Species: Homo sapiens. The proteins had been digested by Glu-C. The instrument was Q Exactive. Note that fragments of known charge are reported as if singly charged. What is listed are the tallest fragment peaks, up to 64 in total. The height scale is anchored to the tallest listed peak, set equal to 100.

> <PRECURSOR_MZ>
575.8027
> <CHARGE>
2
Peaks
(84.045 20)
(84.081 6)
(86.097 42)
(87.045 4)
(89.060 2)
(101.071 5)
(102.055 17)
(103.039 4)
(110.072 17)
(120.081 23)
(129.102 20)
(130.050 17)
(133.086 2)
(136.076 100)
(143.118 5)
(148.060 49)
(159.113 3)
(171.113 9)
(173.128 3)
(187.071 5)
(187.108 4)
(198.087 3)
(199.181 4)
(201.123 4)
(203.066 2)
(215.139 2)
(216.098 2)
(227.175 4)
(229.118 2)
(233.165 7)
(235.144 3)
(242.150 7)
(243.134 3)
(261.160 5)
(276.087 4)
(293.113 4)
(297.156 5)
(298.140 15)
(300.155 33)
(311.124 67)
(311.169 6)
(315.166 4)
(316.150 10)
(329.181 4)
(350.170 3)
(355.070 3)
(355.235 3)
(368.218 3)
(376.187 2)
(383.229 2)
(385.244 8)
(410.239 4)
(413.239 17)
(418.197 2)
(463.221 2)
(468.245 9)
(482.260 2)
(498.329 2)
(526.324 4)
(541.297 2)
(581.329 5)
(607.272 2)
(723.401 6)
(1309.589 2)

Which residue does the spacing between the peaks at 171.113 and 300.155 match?
A residue mass of 129.043, that of glutamate (E), matches the observed gap of 129.042.

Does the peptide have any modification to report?
No, nothing to report.

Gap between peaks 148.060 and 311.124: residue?
Gap 163.064: tyrosine (Y), residue mass 163.063.

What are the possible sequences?
LGEIIQSVYE
Estimated confidence: 99%

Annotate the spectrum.
Imm-Y at 136.08, y2 at 311.12, y1 at 148.06, Imm-L/I at 86.10, b3 at 300.16, Imm-E-18 at 84.05, y1-18 at 130.05, b4 at 413.24, Imm-E at 102.06, b2 at 171.11, a4 at 385.24, IQ internal at 242.15, b7-18 at 723.40, IQS-18 internal at 311.17, QSV-18 internal at 297.16, Imm-Q at 101.07, a2 at 143.12, GE internal at 187.07, b5 at 526.32, SV internal at 187.11, QSV internal at 315.17, II internal at 227.18, y2-18 at 293.11, II-28 internal at 199.18, IQS internal at 329.18, QS-18 internal at 198.09, EI internal at 243.13, SVY internal at 350.17, IIQ internal at 355.24, SV-28 internal at 159.11, QS internal at 216.10, a5 at 498.33, y5-18 at 607.27, EI-28 internal at 215.14

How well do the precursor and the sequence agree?
Compared with the calculated m/z (575.8032), the error amounts to -0.8 ppm.

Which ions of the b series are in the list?
b2, b3, b4 and b5.

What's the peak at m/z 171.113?
mz=171.113; ion=b2; description=the first 2 residues (LG), charge 1+

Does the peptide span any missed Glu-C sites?
1, after E3.